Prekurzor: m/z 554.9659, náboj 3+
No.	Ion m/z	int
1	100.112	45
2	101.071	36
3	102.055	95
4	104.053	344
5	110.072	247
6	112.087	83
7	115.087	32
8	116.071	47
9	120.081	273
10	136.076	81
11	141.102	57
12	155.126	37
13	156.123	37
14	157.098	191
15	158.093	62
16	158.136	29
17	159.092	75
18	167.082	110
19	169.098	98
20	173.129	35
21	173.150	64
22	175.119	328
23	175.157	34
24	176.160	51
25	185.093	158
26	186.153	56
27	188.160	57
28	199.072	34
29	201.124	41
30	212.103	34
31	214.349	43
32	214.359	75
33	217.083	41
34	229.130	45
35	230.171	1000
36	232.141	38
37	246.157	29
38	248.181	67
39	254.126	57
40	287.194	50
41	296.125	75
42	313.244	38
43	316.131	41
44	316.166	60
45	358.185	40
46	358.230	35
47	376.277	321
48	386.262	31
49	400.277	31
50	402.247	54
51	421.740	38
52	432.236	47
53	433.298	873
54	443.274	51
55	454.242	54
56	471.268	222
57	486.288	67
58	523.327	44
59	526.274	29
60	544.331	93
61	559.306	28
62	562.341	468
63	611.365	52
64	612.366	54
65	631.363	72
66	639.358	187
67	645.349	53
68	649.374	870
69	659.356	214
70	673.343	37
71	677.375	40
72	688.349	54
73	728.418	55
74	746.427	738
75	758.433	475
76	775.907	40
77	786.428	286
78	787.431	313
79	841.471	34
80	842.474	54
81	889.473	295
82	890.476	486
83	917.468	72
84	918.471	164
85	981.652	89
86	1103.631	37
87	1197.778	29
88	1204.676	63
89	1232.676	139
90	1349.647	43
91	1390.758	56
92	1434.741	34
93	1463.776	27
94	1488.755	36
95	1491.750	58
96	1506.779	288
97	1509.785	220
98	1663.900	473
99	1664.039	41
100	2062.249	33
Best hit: LSNRPAFMPSEGK[+229.1629]
Posterior probability: 50%
Other contenders: ISNRPAFMPSEGK[+229.1629] - 50%
Fragment ions, assuming the first: Imm-E at 102.055, Imm-M at 104.053, Imm-R-NH3 at 112.087, Imm-F at 120.081, a2 at 173.129, b2 at 201.124, intact tag at 230.171, internal-MPS at 316.131, internal-PAF at 316.166, internal-SNR at 358.185, y1 at 376.277, y2 at 433.298, a4 at 443.274, b4-NH3 at 454.242, b4 at 471.268, y3-H2O at 544.331, y3 at 562.341, a6 at 611.365, y4-H2O at 631.363, b6 at 639.358, y4 at 649.374, y5-H2O at 728.418, y5 at 746.427, a7 at 758.433, b7 at 786.428, a8 at 889.473, b8 at 917.468

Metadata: The biological source of the sample is Homo sapiens. Experimental condition: strain: iPSC line with NKX2-1 GFP and SFTPC tdTomato reporters; material: iPSC-derived alveolar epithelial type 2 cells; genotype: doxycycline-inducible KRAS G12D in AAVS1; extract: whole proteome; tmt mix: doxycycline vs vehicle. Protein digestion was performed with trypsin. Data were collected on Q Exactive HF-X. The peak lists were processed by MaxQuant, which moves fragments of known charge to their 1+ m/z.